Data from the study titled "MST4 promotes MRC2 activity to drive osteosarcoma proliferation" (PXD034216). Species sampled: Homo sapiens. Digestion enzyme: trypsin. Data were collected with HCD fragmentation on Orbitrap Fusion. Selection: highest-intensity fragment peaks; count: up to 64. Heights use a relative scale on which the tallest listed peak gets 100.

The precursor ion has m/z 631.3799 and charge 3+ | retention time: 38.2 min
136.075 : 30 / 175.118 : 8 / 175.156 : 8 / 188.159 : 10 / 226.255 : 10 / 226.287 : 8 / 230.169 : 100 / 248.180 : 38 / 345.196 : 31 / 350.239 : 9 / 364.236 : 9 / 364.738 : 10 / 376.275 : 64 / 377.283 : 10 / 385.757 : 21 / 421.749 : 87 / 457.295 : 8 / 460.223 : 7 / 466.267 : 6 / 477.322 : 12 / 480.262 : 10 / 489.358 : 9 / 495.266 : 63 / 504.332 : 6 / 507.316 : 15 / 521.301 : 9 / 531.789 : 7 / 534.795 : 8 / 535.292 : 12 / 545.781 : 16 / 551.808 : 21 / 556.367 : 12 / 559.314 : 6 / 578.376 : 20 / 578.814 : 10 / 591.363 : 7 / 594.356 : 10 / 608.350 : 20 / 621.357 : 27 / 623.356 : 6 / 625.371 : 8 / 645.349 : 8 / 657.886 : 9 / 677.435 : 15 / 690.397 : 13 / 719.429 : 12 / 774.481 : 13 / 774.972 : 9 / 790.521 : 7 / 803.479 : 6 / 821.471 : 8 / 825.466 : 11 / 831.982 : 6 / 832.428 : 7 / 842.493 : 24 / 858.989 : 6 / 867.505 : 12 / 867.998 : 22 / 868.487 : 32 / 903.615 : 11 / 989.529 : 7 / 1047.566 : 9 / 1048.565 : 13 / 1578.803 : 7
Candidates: {"[TMT6plex]-N[Deamidated]DK[TMT6plex]GDIIVTTK[TMT6plex]": "near certain"}
PTMs: a TMT 6/10/11-plex tag on the N-terminus, deamidation on N1, a TMT 6/10/11-plex tag on K3 and a TMT 6/10/11-plex tag on K11
Chemical formula: C75[13C]12H149N16[15N]3O26
Calculated monoisotopic mass: 1891.1235 Da
Mass error: -3.0 ppm
Share of listed intensity explained: 34%
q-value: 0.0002
Organism: Homo sapiens
Stretches of unproven order: K3-D5
Ions assigned: 230.17 is cleaved tag; 376.28 is y1; 495.27 is b5++; 345.20 is b1; 551.81 is b6++; 608.35 is b7++; 677.44 is y4; 477.32 is y2; 657.89 is b8++; 625.37 is prec-H2O+++; 460.22 is b2; 989.53 is b5; 790.52 is y5